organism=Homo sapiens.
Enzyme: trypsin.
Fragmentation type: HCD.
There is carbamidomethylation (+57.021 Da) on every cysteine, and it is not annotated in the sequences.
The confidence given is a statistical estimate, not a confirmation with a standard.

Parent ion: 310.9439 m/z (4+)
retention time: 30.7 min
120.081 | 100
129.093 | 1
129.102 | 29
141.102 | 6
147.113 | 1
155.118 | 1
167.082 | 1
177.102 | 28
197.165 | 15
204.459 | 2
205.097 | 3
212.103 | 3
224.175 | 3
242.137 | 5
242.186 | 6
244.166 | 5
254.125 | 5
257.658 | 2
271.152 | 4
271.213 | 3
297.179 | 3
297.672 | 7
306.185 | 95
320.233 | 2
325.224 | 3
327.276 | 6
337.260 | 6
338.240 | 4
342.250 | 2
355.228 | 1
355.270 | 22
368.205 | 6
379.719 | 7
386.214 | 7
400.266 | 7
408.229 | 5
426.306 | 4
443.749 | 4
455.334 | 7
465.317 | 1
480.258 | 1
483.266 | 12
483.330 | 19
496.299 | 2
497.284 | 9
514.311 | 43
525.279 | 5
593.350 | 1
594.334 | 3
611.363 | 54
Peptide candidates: {"KILAGFPNRPK": "99%"}
Modified residues: none
Calculated mass: 1239.7452 Da
Mass error: +1.1 ppm
Explained intensity: 87%
Precursor neutral mass: 1239.746 Da
Fragment ions: 120.081 is Imm-F, 129.102 is y1-H2O, 147.113 is y1, 177.102 is GF-CO internal, 204.459 is y5^3+, 205.097 is GF internal, 212.103 is PN internal, 224.175 is b2-H2O, 242.186 is b2, 244.166 is y2, 257.658 is y4^2+, 271.152 is NR internal, 297.672 is y5-NH3^2+, 306.185 is y5^2+, 327.276 is a3, 337.260 is b3-H2O, 338.240 is b3-NH3, 355.270 is b3, 368.205 is PNR internal, 379.719 is y6^2+, 400.266 is y3, 408.229 is y7^2+, 426.306 is b4, 443.749 is y8^2+, 455.334 is a5, 465.317 is b5-H2O, 483.330 is b5, 496.299 is y4-H2O, 497.284 is y4-NH3, 514.311 is y4, 594.334 is y5-NH3, 611.363 is y5